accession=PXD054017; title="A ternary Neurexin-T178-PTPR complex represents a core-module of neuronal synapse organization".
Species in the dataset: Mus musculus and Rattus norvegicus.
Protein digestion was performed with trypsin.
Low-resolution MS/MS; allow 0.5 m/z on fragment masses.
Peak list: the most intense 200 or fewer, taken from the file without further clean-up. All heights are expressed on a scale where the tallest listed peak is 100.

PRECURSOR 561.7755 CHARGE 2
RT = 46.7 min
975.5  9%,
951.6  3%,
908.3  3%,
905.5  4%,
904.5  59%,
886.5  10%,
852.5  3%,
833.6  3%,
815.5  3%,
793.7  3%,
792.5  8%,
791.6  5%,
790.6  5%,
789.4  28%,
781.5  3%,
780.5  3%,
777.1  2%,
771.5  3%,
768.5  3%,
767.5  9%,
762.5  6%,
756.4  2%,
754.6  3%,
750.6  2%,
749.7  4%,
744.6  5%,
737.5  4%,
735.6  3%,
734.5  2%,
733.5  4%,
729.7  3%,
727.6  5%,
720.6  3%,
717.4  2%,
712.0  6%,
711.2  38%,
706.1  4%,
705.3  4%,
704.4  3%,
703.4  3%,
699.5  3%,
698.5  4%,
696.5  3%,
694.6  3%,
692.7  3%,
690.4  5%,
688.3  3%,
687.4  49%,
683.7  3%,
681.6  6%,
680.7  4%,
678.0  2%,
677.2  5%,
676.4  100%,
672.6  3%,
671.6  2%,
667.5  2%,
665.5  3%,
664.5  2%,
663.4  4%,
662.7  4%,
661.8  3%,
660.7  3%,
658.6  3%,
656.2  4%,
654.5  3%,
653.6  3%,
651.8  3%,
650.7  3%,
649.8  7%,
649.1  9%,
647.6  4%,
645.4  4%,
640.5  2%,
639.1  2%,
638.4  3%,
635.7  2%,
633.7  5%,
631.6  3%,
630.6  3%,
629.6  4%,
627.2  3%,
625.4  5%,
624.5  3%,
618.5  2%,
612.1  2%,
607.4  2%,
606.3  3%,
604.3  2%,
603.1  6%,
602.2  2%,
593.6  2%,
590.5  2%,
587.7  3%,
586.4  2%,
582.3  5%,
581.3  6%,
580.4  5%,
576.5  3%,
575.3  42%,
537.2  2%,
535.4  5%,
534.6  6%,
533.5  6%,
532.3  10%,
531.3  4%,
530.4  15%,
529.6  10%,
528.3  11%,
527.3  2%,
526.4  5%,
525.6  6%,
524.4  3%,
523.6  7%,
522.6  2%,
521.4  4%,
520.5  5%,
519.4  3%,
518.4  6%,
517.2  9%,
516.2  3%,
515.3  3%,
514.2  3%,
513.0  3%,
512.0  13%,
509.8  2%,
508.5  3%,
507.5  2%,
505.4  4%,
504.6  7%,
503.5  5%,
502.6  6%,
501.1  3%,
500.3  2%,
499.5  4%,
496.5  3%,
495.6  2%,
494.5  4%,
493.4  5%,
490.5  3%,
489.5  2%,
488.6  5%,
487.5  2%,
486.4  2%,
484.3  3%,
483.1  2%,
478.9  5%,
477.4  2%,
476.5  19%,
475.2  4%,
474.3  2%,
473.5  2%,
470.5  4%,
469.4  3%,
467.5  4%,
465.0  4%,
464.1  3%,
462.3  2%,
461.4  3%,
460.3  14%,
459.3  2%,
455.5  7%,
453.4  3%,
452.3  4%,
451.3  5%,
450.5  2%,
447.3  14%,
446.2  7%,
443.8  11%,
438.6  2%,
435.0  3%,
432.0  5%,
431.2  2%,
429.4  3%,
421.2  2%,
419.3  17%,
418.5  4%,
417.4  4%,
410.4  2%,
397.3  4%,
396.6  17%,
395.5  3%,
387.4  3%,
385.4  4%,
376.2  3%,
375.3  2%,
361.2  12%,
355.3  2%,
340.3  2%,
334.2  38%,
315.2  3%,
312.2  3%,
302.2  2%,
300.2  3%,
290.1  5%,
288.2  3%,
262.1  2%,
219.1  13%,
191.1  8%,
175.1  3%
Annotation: 191.1 a2, 219.1 b2, 334.2 b3, 361.2 y3, 419.3 a4, 443.8 y8-18^2, 447.3 b4, 460.3 y4, 461.4 y4 isotope, 575.3 y5, 645.4 b6-18, 676.4 y6, 677.2 y6 isotope, 789.4 y7, 815.5 b8-18, 886.5 y8-18, 904.5 y8, 905.5 y8 isotope, 975.5 y9
Sequences that fit:
1. FADLTDVAS[Formyl]R (probable, 90%)
Chemical formula: C48H75N13O18; Calculated monoisotopic mass: 1121.5353 Da; Precursor mass error: +1.0 ppm; Share of listed intensity explained: 33%; Backbone bonds with an ion: 7 of 9; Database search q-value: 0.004; Precursor neutral mass: 1121.536 Da; Order not shown by the fragments: A8-R10